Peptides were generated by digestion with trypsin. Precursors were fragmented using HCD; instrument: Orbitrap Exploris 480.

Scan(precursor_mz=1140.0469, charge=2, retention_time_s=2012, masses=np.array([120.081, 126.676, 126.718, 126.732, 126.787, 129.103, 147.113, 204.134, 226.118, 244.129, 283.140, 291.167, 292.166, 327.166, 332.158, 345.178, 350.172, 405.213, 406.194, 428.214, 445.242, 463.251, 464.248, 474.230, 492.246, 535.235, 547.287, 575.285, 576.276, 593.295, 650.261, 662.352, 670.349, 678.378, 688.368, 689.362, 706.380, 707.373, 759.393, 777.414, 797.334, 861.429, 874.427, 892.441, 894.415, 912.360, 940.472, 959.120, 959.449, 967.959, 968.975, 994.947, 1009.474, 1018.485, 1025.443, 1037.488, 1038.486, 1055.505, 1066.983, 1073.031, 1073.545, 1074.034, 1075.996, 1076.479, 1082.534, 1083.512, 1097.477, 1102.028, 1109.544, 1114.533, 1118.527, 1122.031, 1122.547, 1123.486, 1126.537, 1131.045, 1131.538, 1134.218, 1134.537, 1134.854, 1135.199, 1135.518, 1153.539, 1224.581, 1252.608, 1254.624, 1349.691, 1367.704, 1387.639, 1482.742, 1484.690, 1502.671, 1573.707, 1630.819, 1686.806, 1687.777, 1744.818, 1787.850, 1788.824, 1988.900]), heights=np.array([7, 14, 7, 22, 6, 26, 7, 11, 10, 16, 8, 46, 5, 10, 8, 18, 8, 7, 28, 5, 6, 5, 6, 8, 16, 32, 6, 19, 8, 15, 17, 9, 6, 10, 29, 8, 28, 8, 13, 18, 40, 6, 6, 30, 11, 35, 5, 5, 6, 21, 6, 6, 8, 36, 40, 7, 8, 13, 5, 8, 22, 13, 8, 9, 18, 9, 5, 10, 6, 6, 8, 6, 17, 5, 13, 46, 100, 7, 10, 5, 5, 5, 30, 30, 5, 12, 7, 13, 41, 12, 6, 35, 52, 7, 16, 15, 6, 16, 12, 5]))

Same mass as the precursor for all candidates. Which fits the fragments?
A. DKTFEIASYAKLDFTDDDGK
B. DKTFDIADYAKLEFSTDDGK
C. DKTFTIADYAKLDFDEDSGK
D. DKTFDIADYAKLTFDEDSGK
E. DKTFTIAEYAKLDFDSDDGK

Answer: C (DKTFTIADYAKLDFDEDSGK). b and y ions with a match: 25 for A, 14 for B, 37 for C, 21 for D and 18 for E.

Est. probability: 99%
Annotation:
120.081: F immonium
129.103: y1-H2O
147.113: y1
204.134: y2
226.118: b2-H2O
244.129: b2
291.167: y3
327.166: b3-H2O
332.158: int. TFT-H2O
345.178: b3
350.172: int. TFT
406.194: y4
464.248: a4
474.230: b4-H2O
492.246: b4
535.235: y5
575.285: b5-H2O
576.276: b5-NH3
593.295: b5
650.261: y6
678.378: a6
688.368: b6-H2O
689.362: b6-NH3
706.380: b6
759.393: b7-H2O
777.414: b7
797.334: y7
874.427: b8-H2O
892.441: b8
894.415: y16++
912.360: y8
959.449: y17-NH3++
967.959: y17++
994.947: b17++
1009.474: y18-H2O++
1018.485: y18++
1025.443: y9
1037.488: b9-H2O
1038.486: b18++
1055.505: b9
1066.983: b19++
1074.034: y19-NH3++
1082.534: y19++
1126.537: b10
1131.045: p-H2O++
1131.538: p-NH3++
1135.518: y10-H2O
1153.539: y10
1224.581: y11
1254.624: b11
1349.691: b12-H2O
1367.704: b12
1387.639: y12
1482.742: b13
1502.671: y13
1573.707: y14
1686.806: y15
1744.818: b15
1787.850: y16
1988.900: b17